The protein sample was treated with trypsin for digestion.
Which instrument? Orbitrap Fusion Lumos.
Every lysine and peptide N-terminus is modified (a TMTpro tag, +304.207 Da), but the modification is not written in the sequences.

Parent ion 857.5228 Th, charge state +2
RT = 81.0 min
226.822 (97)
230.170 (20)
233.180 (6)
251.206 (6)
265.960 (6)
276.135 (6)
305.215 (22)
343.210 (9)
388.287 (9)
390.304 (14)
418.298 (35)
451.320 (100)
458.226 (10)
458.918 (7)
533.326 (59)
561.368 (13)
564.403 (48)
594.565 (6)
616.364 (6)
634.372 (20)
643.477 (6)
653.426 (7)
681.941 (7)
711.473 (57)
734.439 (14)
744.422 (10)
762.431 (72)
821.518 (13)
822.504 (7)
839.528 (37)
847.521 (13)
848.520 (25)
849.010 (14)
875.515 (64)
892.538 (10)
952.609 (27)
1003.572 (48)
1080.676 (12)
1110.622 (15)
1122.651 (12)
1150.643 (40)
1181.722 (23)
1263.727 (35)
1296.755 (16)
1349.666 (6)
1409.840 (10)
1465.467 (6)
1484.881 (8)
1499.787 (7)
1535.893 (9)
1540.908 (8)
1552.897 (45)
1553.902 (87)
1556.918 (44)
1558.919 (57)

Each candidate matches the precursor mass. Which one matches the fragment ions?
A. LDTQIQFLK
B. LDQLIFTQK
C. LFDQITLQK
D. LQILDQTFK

A, peptide LDTQIQFLK. b and y ions matched to peaks: 16 for A, 6 for B, 4 for C and 4 for D.

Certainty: 99%
Fragment matches:
- 451.320: y1 +K
- 564.403: y2 +L
- 711.473: y3 +F
- 839.528: y4 +Q
- 952.609: y5 +I
- 1080.676: y6 +Q
- 1181.722: y7 +T
- 1296.755: y8 +D
- 418.298: b1 +L
- 533.326: b2 +D
- 634.372: b3 +T
- 762.431: b4 +Q
- 875.515: b5 +I
- 1003.572: b6 +Q
- 1150.643: b7 +F
- 1263.727: b8 +L
- 821.518: y4-H2O
- 822.504: y4-NH3
- 616.364: b3-H2O
- 744.422: b4-H2O
- 390.304: a1
- 734.439: a4
- 847.521: a5
- 1122.651: a7
- 848.520: precursor-H2O++
- 849.010: precursor-NH3++
- 276.135: internal-QF
- 458.226: internal-DTQI
- 305.215: cleaved tag